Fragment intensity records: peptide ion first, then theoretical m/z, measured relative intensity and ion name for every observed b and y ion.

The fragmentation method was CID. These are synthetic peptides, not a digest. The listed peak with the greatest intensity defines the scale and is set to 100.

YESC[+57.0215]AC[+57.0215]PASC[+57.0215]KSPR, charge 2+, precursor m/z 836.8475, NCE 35
272.172 4 y2
293.113 3 b2
359.204 11 y3
380.145 2 b3
403.203 1 y7^2
451.729 2 y8^2
487.299 4 y4
531.745 3 y9^2
540.176 1 b4
567.263 2 y10^2
611.213 4 b5
647.279 18 y11^2
647.329 18 y5
690.794 68 y12^2
701.265 1 b12^2
734.361 15 y6
755.316 6 y13^2
771.244 3 b6
805.398 5 y7
868.296 1 b7
902.451 100 y8
939.333 3 b8
1026.366 2 b9
1062.482 36 y9
1133.519 15 y10
1186.396 2 b10
1293.550 3 y11
1314.491 3 b11
1380.582 5 y12
1401.523 5 b12
1498.576 1 b13
1509.624 1 y13

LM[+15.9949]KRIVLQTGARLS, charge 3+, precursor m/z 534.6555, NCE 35
188.121 1 y3^2
195.114 1 b3^2
219.134 3 y2
252.150 1 y5^2
261.127 5 b2
273.165 1 b4^2
302.674 4 y6^2
329.707 3 b5^2
366.704 2 y7^2
375.235 4 y3
379.241 15 b6^2
423.246 5 y8^2
435.783 20 b7^2
446.272 17 y4
472.780 7 y9^2
499.813 49 b8^2
503.294 73 y5
529.322 1 y10^2
545.323 3 b4
550.336 12 b9^2
578.847 3 b10^2
604.341 100 y6
607.372 12 y11^2
614.366 3 b11^2
658.407 6 b5
671.420 44 y12^2
692.416 5 b12^2
732.400 36 y7
748.958 7 b13^2
757.475 16 b6
845.484 12 y8
870.559 13 b7
944.552 1 y9
998.618 4 b8
1057.636 1 y10

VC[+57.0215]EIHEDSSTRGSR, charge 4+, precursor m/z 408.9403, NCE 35
159.096 1 y4^3
160.090 1 y3^2
175.119 1 y1
238.140 1 y4^2
260.106 3 b2
262.151 1 y2
288.664 1 y5^2
289.142 1 y8^3
319.172 1 y3
320.150 3 b5^2
332.156 1 y9^3
332.180 1 y6^2
375.696 8 y7^2
377.843 7 y10^3
384.671 2 b6^2
389.149 3 b3
415.537 7 y11^3
433.210 3 y8^2
442.184 1 b7^2
458.552 20 y12^3
475.274 1 y4
485.700 1 b8^2
497.731 10 y9^2
502.233 1 b4
511.895 100 y13^3
529.216 1 b9^2
566.260 4 y10^2
622.803 3 y11^2
639.292 1 b5
686.302 1 b12^2
687.324 1 y12^2
750.385 1 y7
767.339 1 y13^2
768.334 1 b6
865.412 1 y8
1057.426 1 b9

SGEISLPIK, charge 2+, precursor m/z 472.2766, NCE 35
145.061 7 b2
147.113 3 y1
260.197 3 y2
274.103 42 b3
335.729 1 y6^2
357.250 41 y3
387.187 44 b4
400.250 13 y7^2
428.761 2 y8^2
557.366 100 y5
587.304 13 b6
670.450 71 y6
684.356 1 b7
797.440 11 b8
799.492 14 y7
856.514 2 y8

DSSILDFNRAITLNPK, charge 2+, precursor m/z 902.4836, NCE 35
290.098 1 b3
358.208 10 y3
403.182 2 b4
456.785 1 y8^2
471.293 4 y4
513.806 3 y9^2
516.266 2 b5
560.275 2 b10^2
572.340 19 y5
587.341 25 y10^2
631.293 2 b6
644.854 8 y11^2
667.341 4 b12^2
685.424 4 y6
701.396 6 y12^2
756.461 8 y7
757.938 6 y13^2
801.454 5 y14^2
829.431 5 b15^2
844.970 100 y15^2
912.562 3 y8
1026.605 5 y9
1048.506 8 b9
1119.543 8 b10
1173.674 10 y10
1232.627 31 b11
1288.701 7 y11
1333.675 11 b12
1401.785 7 y12
1446.759 32 b13
1514.869 1 y13
1560.802 60 b14
1657.854 2 b15

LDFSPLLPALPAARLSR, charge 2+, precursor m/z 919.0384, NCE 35
262.151 1 y2
375.235 1 y3
376.187 1 b3
442.277 1 y8^2
463.219 1 b4
526.322 3 y10^2
531.336 1 y4
560.271 1 b5
582.864 1 y11^2
602.373 1 y5
639.406 1 y12^2
673.356 1 b6
673.410 1 y6
687.933 7 y13^2
731.449 3 y14^2
731.924 3 b14^2
770.463 3 y7
786.440 1 b7
788.466 1 b15^2
804.983 100 y15^2
862.496 1 y16^2
883.492 1 b8
883.547 1 y8
954.529 1 b9
954.584 1 y9
1051.637 10 y10
1067.614 1 b10
1164.666 1 b11
1164.721 1 y11
1277.805 1 y12
1306.741 1 b13
1374.858 1 y13
1461.890 1 y14
1462.842 1 b14
1575.926 1 b15
1608.958 1 y15
1662.958 1 b16

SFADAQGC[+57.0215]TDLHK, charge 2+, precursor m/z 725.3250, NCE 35
235.108 9 b2
284.172 10 y2
306.145 6 b3
387.184 1 y6^2
397.256 9 y3
415.695 2 y7^2
421.172 13 b4
479.724 3 y8^2
492.209 15 b5
512.283 10 y4
515.243 18 y9^2
572.756 25 y10^2
608.275 65 y11^2
613.330 13 y5
620.267 19 b6
677.289 5 b7
681.809 11 y12^2
773.361 15 y6
830.383 100 y7
837.320 4 b8
938.367 4 b9
958.441 29 y8
1029.478 34 y9
1053.394 9 b10
1144.505 17 y10
1166.478 6 b11
1215.542 13 y11
1303.537 22 b12
1362.611 1 y12

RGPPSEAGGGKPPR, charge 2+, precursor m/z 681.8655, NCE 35
272.172 3 y2
311.183 2 b3
369.224 32 y3
370.214 16 y8^2
478.251 3 y10^2
495.267 3 b5
497.319 10 y4
526.778 2 y11^2
546.283 20 b12^2
554.341 3 y5
575.304 19 y12^2
594.810 17 b13^2
603.815 27 y13^2
611.362 10 y6
624.310 87 b6
739.421 83 y8
752.369 8 b8
809.390 2 b9
866.411 19 b10
868.464 7 y9
994.506 100 b11
1052.548 10 y11
1091.559 3 b12
1149.601 34 y12
1188.612 13 b13
1206.623 49 y13